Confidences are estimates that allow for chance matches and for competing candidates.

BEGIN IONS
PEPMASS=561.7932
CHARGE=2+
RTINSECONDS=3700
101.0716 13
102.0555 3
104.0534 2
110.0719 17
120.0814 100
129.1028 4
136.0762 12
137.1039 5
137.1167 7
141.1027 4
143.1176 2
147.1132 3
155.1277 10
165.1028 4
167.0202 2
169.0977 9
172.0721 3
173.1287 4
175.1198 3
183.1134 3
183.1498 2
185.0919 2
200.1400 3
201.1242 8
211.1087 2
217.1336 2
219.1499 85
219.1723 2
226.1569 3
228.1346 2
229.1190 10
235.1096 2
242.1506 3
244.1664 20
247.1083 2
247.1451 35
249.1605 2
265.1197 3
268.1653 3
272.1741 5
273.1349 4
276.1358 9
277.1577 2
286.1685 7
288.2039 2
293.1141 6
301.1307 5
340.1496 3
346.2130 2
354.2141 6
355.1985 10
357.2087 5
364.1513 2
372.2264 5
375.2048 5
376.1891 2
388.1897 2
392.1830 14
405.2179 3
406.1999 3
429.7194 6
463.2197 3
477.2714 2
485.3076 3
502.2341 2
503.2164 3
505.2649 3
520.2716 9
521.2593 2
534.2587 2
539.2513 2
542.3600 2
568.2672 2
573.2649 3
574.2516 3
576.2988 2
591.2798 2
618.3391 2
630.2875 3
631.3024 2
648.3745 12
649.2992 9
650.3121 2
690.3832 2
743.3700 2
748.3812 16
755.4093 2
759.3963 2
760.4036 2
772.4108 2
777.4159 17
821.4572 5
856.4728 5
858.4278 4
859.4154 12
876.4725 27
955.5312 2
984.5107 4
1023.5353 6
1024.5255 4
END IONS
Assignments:
- y1 +K[Label:13C(6)15N(2)], 155.1277
- y2 +M, 286.1685
- y3 +A, 357.2087
- y4 +Y, 520.2716
- y6 +VE, 748.3812
- b2 +VF, 247.1451
- b3 +Q, 375.2048
- y1-H2O, 137.1167
- y5-H2O, 631.3024
- y7-H2O, 858.4278
- y7-NH3, 859.4154
- y7-H2O++, 429.7194
- a2, 219.1499
- internal QV-CO, 200.1400
- internal VE-CO, 201.1242
- internal VE-H2O, 211.1087
- internal QV, 228.1346
- internal VE, 229.1190
- internal YA, 235.1096
- internal EY-CO, 265.1197
- internal FQ, 276.1358
- internal EY, 293.1141
- internal EYA, 364.1513
- internal VEY, 392.1830
- internal VEYA, 463.2197
- Imm-Q, 101.0716
- Imm-E, 102.0555
- Imm-M, 104.0534
- Imm-F, 120.0814
- Imm-Y, 136.0762
ID: VFQVEYAMK[Label:13C(6)15N(2)]
Assignment confidence: near certain, 99%
Next best: none
Modified residues: a heavy SILAC label on K9
Chemical formula: C46[13C]6H79N9[15N]2O14S
Monoisotopic mass: 1121.5671 Da
Mass error: +4.3 ppm
Share of listed intensity explained: 57%
Bonds covered: 6 of 8
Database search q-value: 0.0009
Measured neutral mass: 1121.572 Da

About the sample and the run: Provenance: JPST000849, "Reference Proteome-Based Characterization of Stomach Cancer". The sample derives from Homo sapiens. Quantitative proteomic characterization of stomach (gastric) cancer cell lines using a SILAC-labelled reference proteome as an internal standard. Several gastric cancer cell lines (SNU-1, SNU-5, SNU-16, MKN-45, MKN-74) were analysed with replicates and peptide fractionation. Sample conditions: strain: SNU-16; material: cells; health: stomach cancer; fraction: fraction 6. The peptides come from proteins digested with trypsin. Note that the data were acquired on Q Exactive with HCD fragmentation.